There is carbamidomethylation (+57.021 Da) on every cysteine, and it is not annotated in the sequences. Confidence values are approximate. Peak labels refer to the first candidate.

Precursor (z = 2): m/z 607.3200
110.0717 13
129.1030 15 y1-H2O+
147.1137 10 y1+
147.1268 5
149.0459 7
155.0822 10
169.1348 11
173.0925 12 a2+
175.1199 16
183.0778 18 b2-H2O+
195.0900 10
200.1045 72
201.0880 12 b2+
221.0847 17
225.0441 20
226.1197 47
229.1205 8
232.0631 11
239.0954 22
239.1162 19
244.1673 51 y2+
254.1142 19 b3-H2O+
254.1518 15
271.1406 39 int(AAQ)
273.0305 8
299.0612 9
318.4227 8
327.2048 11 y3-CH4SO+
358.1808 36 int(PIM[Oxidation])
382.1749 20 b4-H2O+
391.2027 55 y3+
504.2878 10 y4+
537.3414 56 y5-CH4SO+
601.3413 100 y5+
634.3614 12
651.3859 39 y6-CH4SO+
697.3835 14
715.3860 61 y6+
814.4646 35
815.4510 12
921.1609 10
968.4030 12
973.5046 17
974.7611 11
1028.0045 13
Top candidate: EAAQVNPIM[Oxidation]PK
Match probability: 99%
Modified residues: oxidation on M9; Elemental formula: C52H88N14O17S; Precursor mass error: +6.7 ppm

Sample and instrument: Source species: Homo sapiens. Precursors were fragmented using HCD.